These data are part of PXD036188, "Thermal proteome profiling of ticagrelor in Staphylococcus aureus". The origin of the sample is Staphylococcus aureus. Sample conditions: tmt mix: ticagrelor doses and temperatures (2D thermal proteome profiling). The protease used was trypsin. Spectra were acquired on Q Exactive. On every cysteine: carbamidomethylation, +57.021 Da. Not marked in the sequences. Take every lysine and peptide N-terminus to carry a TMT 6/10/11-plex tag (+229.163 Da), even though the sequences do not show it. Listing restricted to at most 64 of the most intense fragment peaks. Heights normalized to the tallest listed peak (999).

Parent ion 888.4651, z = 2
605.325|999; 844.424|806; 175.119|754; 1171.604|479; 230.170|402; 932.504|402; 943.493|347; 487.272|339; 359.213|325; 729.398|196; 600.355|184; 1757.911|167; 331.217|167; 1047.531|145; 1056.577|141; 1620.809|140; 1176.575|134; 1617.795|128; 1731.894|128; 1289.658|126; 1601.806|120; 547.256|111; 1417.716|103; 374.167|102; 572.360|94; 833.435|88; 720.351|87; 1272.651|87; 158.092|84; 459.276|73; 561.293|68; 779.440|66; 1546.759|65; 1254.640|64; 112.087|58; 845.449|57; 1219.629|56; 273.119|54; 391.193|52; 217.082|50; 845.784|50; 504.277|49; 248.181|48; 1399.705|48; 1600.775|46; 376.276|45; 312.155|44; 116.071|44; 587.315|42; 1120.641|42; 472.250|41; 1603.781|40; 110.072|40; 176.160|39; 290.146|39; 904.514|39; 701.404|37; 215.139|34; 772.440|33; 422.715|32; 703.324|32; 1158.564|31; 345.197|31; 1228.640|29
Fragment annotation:
605.325 y5
844.424 b5
175.119 y1
1171.604 b8
230.170 tag ion
932.504 y8
943.493 b6
487.272 b2
359.213 b1
729.398 b4
600.355 b3
331.217 a1
1047.531 y9
1056.577 b7
1176.575 y10
1289.658 y11
1601.806 b12
1417.716 y12
374.167 y3-NH3
572.360 a3
833.435 y7
720.351 y6
1272.651 b9
158.092 y1-NH3
459.276 a2
1254.640 b9-H2O
112.087 immonium R-NH3
273.119 y2-NH3
391.193 y3
217.082 DT internal
504.277 y4
1399.705 y12-H2O
587.315 y5-H2O
290.146 y2
701.404 a4
215.139 TL internal
703.324 y6-NH3
1158.564 y10-H2O
Putative IDs:
- EQLEDVLDTLTDR (0.99)
Modifications: only the fixed ones | Chemical formula: C72[13C]4H127N18[15N]O29 | Theoretical neutral mass: 1774.9152 Da | Bonds covered: 12 of 12 | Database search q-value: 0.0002 | Protein match: RNA polymerase sigma factor SigA (sigA, P0A0I8) | Protein's organism: Staphylococcus aureus | Precursor neutral mass: 1774.916 Da